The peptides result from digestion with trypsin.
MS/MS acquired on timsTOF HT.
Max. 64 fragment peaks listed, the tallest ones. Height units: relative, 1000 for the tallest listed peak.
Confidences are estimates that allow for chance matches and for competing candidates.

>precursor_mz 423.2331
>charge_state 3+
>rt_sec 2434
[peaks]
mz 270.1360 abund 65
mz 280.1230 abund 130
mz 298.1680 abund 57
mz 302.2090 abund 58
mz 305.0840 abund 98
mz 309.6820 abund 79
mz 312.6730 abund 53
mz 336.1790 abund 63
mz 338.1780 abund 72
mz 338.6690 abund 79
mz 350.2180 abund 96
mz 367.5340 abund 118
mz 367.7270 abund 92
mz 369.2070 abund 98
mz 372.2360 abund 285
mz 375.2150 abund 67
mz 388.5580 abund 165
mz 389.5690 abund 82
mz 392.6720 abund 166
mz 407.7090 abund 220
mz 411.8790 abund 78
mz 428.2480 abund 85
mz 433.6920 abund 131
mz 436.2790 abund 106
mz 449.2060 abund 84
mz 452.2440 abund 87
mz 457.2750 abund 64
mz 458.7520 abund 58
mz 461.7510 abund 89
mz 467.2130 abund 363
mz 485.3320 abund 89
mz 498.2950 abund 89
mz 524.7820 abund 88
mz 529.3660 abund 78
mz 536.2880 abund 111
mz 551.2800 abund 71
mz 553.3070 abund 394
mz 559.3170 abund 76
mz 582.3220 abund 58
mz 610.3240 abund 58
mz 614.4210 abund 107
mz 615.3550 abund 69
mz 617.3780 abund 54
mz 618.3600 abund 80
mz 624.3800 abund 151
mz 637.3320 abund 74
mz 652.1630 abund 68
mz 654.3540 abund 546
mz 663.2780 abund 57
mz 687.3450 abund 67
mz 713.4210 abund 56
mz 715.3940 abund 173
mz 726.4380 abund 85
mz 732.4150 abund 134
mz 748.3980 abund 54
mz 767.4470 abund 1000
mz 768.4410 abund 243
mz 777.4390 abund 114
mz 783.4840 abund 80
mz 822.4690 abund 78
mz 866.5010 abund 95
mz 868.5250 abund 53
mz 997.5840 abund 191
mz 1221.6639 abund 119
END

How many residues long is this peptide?
Number of residues: 11.

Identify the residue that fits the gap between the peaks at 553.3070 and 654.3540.
Between the peaks lies a gap of 101.0470, matching threonine (T), for which the residue mass is 101.0477.

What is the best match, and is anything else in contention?
NVSTVLTSKYR (near certain, 98%)

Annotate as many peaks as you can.
| m/z | ion |
|---|---|
| 338.18 | y2 |
| 375.22 | y6-H2O 2+ |
| 536.29 | y4-NH3 |
| 553.31 | y4 |
| 637.33 | y5-NH3 |
| 654.35 | y5 |
| 715.39 | b7 |
| 767.45 | y6 |
| 866.50 | y7 |

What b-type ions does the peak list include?
b7.